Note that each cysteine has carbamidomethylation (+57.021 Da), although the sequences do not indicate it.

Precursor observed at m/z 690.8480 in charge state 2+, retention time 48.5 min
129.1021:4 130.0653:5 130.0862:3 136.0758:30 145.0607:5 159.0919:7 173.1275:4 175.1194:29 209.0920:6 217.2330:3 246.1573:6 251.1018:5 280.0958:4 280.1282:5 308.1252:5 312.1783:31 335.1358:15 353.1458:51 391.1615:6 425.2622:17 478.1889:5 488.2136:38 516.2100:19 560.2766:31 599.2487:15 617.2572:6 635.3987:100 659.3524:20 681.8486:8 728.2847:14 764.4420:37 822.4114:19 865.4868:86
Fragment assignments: 136.08 is immonium Y; 145.06 is int(SG); 175.12 is y1; 209.09 is b2; 308.13 is int(SGY); 312.18 is y2; 335.14 is b4-H2O; 353.15 is b4; 425.26 is y3; 488.21 is a5; 516.21 is b5; 599.25 is b6-H2O; 617.26 is b6; 635.40 is y5; 681.85 is precursor-H2O^2; 728.28 is b7-H2O; 764.44 is y6; 865.49 is y7
Proposed peptide: (-17.03)-QPSGYTEPILHR
Estimated probability: 0.99
Also possible: none
Modifications: cyclisation to pyroglutamate on the N-terminus
Molecular formula: C62H93N17O19
Calculated monoisotopic mass: 1379.6834 Da
Error: -1.4 ppm
Intensity explained: 80%
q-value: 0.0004
Residues whose order the peaks leave open: Q1-P2, S3-G4, P8-I9

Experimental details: enzyme=trypsin. Spectra from Q Exactive, fragmentation method HCD.